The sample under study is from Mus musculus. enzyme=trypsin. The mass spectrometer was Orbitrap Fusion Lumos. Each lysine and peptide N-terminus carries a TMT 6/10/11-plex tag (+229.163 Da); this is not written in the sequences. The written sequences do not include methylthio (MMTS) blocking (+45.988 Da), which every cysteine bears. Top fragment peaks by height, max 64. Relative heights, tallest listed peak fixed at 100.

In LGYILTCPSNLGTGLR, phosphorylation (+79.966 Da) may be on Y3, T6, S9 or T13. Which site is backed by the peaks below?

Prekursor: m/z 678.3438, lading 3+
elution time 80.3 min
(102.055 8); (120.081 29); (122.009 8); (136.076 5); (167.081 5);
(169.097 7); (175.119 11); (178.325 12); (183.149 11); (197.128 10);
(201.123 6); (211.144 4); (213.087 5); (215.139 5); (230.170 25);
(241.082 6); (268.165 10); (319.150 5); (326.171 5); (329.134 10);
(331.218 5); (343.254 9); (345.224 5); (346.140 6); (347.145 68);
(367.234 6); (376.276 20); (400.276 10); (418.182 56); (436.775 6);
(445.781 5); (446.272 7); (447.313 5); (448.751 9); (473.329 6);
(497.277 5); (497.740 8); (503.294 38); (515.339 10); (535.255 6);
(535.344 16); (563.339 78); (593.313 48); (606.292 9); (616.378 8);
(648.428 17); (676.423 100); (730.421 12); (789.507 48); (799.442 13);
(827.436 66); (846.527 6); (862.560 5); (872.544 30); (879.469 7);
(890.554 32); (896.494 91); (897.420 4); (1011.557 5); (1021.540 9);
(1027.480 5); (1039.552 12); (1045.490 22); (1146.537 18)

The modified residue is S9: LGYILTCPS[+79.9663]NLGTGLR. What is seen for y9++ at 497.740, b6 at 890.554 and b7 at 1039.552 fits S9 and does not fit T6. There is a fit between y5 at 503.294, y6 at 616.378 and y7 at 730.421 and S9, and none between y5 at 503.294, y6 at 616.378 and y7 at 730.421 and T13. Take b3 at 563.339, b4 at 676.423 and b5 at 789.507: this evidence fits S9 and not Y3.

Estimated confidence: almost certain
Marked peaks:
136.076 → imm. Y
175.119 → y1
197.128 → LT-H2O internal
215.139 → LT internal
230.170 → whole tag
343.254 → b1
345.224 → y3
400.276 → b2
446.272 → y4
448.751 → y9-H3PO4++
497.740 → y9++
503.294 → y5
535.344 → a3
563.339 → b3
616.378 → y6
648.428 → a4
676.423 → b4
730.421 → y7
789.507 → b5
799.442 → y8-H3PO4
862.560 → a6
872.544 → b6-H2O
890.554 → b6
896.494 → y9-H3PO4
897.420 → y8
1011.557 → a7
1021.540 → b7-H2O
1039.552 → b7
1045.490 → y10-H3PO4
1146.537 → y11-H3PO4